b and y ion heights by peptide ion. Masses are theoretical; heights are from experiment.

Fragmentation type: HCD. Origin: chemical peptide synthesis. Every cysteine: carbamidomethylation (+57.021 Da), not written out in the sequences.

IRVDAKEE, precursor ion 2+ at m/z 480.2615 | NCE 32
148.060;37 [y1]
270.192;8 [b2]
277.103;8 [y2]
296.135;5 [y5++]
342.214;9 [b6++]
369.261;6 [b3]
405.198;5 [y3]
406.735;100 [b7++]
476.235;9 [y4]
484.288;87 [b4]
555.325;76 [b5]
683.420;93 [b6]
690.330;4 [y6]
812.462;13 [b7]

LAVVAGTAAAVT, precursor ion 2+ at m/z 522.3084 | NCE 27
120.066;100 [y1]
185.128;72 [b2]
219.134;30 [y2]
284.197;43 [b3]
383.265;13 [b4]
454.302;17 [b5]
612.372;5 [b7]
661.352;35 [y8]
683.409;23 [b8]
754.446;61 [b9]
825.483;68 [b10]
859.488;20 [y10]
924.551;5 [b11]
930.525;9 [y11]

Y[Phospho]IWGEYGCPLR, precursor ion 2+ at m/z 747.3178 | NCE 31
175.119;11 [y1]
357.121;13 [b2]
385.256;26 [y3]
543.200;31 [b3]
545.286;6 [y4]
569.261;9 [y9++]
600.222;6 [b4]
602.308;32 [y5]
729.264;3 [b5]
765.371;51 [y6]
894.414;21 [y7]
951.435;100 [y8]
1137.515;60 [y9]

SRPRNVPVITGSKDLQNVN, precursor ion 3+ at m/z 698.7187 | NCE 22
754.421;50 [b14++]
874.992;100 [b16++]

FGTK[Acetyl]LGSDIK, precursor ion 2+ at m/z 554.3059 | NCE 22
147.113;34 [y1]
205.097;14 [b2]
260.197;38 [y2]
306.145;9 [b3]
375.224;8 [y3]
401.737;2 [y7++]
452.261;56 [y8++]
462.256;15 [y4]
476.250;26 [b4]
480.772;14 [y9++]
519.277;100 [y5]
589.334;34 [b5]
632.361;67 [y6]
646.356;3 [b6]
733.388;2 [b7]
802.467;29 [y7]
848.415;29 [b8]
903.515;19 [y8]
960.536;26 [y9]
961.499;27 [b9]